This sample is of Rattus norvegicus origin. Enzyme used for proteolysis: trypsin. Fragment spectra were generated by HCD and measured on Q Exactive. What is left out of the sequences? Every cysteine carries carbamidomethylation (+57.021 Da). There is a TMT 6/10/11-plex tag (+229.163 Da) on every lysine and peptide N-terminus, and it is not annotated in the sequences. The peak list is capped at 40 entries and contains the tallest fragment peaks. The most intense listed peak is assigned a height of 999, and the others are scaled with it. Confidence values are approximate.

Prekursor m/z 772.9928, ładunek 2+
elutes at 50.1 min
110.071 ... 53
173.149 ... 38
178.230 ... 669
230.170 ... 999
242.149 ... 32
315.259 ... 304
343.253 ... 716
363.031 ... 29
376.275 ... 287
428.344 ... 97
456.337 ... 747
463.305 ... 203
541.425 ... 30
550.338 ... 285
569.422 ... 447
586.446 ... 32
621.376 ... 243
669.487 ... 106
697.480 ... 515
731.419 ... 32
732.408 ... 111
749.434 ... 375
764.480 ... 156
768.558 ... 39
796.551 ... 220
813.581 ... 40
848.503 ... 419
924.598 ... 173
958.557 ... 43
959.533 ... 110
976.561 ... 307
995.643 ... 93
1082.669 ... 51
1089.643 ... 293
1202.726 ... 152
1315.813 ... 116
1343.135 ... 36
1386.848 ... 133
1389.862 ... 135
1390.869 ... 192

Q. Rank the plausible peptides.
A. LLLQVQASSK 99%

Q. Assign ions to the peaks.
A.
mz,ion
376.28,y_1
463.31,y_2
550.34,y_3
621.38,y_4
749.43,y_5
848.50,y_6
976.56,y_7
1089.64,y_8
1202.73,y_9
343.25,b_1
456.34,b_2
569.42,b_3
697.48,b_4
796.55,b_5
924.60,b_6
995.64,b_7
1082.67,b_8
731.42,y_5-18
732.41,y_5-17
958.56,y_7-18
959.53,y_7-17
315.26,a_1
428.34,a_2
541.43,a_3
669.49,a_4
768.56,a_5
764.48,p-17^2+
242.15,internal-LQ
230.17,cleaved tag

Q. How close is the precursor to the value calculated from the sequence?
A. Using the theoretical m/z of 772.9924, one obtains an error of +0.5 ppm.

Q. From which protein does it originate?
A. ADP/ATP translocase (Slc25a31, A0ABK0LYI4), residues 47 to 56.